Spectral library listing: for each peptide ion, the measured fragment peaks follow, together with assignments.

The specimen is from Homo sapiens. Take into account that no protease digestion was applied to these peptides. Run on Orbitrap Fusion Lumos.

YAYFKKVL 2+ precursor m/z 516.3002
110.071 4
129.102 6
132.102 4 y1
136.076 23 imm(Y)
154.049 6
171.076 7
173.092 5
182.081 5
187.107 4
187.960 3
189.087 44
189.956 3
197.128 3
199.180 14
201.087 10
201.123 4
207.112 18 a2
215.139 6
217.082 54
227.175 9
233.113 3
235.107 11 b2
243.133 6
265.931 4
283.941 8
330.165 6
343.945 7
359.917 16
360.166 30
377.928 10
437.931 30
459.235 4
480.219 8
487.359 4 y4
537.242 4
565.309 5
573.277 23
576.309 8
593.304 11
598.366 3
634.429 10 y5
650.321 6
666.396 11
673.361 11
684.308 14
702.319 55
705.351 12
711.449 8
717.348 5
737.431 4
780.474 22
797.490 35 y6
798.481 19
801.424 4 b6
804.420 43
815.403 100
832.458 9
868.528 19 y7
872.500 10 a7
900.495 14 b7
919.486 4
926.436 6
951.455 22
1031.590 70 precursor
ID confidence: firm, 99%

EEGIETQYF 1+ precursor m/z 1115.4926
101.071 6 imm(Q)
102.055 6 a1
110.071 5
119.081 5
120.080 10 imm(F)
129.066 5
129.102 9
136.075 19 imm(Y)
138.055 7
143.118 32
166.086 18 y1
171.112 11
185.091 5
187.071 8
195.076 16
203.081 11
212.103 11
213.087 34
230.113 45
231.097 16 a2
241.081 35
243.133 12
247.107 10
254.149 11
258.108 6
259.091 19 b2
264.133 10
270.108 8
274.118 5
282.144 11 internal EGI-H2O
292.129 8
297.119 5
298.102 20
300.155 14 internal EGI
316.112 37 b3
323.135 21
329.148 19 y2
340.149 6
341.144 33 internal ETQ-H2O
359.155 15 internal ETQ
365.181 11
383.191 100
393.175 8 internal TQY
401.203 20 a4
411.187 30 b4-H2O
427.144 7
429.196 12 b4
439.197 12 y3-H2O
494.223 8
504.209 5
510.181 6
511.253 5
512.235 9
540.229 11 b5-H2O
558.241 8 b5
623.266 10
640.291 8
641.276 13 b6-H2O
751.320 6
840.570 6
992.141 5
1003.624 5
1035.445 6
1102.433 6
ID confidence: firm, 99%

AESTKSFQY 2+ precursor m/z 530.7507
120.081 8 imm(F)
129.102 13
136.076 16 imm(Y)
155.081 12
159.092 4
165.055 10
173.092 60 a2
182.081 30 y1
201.087 49 b2
219.134 3
288.119 3 b3
292.129 5 y2-H2O
293.113 8 y2-NH3
310.139 3 y2
317.181 4 internal STK
363.165 3 internal SFQ
386.203 3
404.213 4 internal STKS
491.262 3 internal KSFQ
533.271 6
551.282 7
568.310 5
586.286 3 b6-H2O
604.290 3 b6
644.302 5
651.347 4
655.308 5 y5-NH3
661.333 3
662.314 8
672.333 9 y5
673.326 5
679.342 21
701.335 3
711.395 5
723.368 3 a7
732.365 2
733.352 8 b7-H2O
750.374 5
751.362 9 b7
756.354 3 y6-NH3
768.388 8
773.383 11 y6
807.367 3
825.382 6
826.374 3
842.370 6
842.405 4 y7-H2O
843.388 26 y7-NH3
859.400 5
860.414 100 y7
862.401 4 b8-NH3
879.420 19 b8
900.508 3
961.542 4
971.445 5 y8-H2O
979.456 3
982.310 6
989.458 4 y8
1007.446 4
1025.456 4
1042.583 6
1060.602 65
1339.552 7
1426.585 13
ID confidence: firm, 99%